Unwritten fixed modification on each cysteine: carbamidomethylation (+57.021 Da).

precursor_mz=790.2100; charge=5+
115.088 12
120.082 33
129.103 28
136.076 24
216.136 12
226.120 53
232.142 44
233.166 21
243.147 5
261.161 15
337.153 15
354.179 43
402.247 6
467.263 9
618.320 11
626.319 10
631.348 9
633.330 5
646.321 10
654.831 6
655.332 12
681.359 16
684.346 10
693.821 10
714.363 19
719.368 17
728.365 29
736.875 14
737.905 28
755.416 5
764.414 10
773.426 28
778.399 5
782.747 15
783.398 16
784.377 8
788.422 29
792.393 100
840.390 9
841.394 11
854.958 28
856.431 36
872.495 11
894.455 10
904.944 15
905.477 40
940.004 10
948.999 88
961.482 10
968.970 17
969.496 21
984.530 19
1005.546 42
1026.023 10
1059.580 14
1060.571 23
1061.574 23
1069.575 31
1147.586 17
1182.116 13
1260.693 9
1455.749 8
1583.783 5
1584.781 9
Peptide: SKLMERFLMDGFQPQQLSTYALTLYKHTATVDGR at M+1
Match confidence: fairly confident
Modifications: none | Calculated mass: 3944.9917 Da | Matched intensity: 77% | Bonds covered: 21 of 33 | Protein: Rab-like protein 2B (RABL2B, Q9UNT1) | Species: Homo sapiens | Measured neutral mass: 3946.014 Da (M+1 peak)
Fragment assignments: 120.082 is immonium F, 136.076 is immonium Y, 216.136 is b2, 226.120 is QP internal, 232.142 is y2, 233.166 is FL-CO internal, 261.161 is FL internal, 354.179 is QPQ internal, 467.263 is PQQL internal, 618.320 is y6, 626.319 is b10^2, 646.321 is b16^3, 654.831 is b11^2, 655.332 is b11^2 isotope, 681.359 is y12^2, 719.368 is y7, 728.365 is b12^2, 737.905 is y13^2, 764.414 is y14-H2O^2, 773.426 is y14^2, 783.398 is b13-H2O^2, 788.422 is y21^3, 792.393 is b13^2, 854.958 is y15^2, 856.431 is y8, 904.944 is b15^2, 905.477 is y16^2, 940.004 is y17-H2O^2, 948.999 is y17^2, 968.970 is b16^2, 984.530 is y9, 1005.546 is b8, 1060.571 is y19-H2O^2, 1069.575 is y19^2, 1147.586 is y10, 1182.116 is y21^2, 1260.693 is y11, 1583.783 is b13, 1584.781 is b13 isotope

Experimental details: Organism(s): Homo sapiens. Protease for the digest: trypsin. Fragmentation technique: HCD.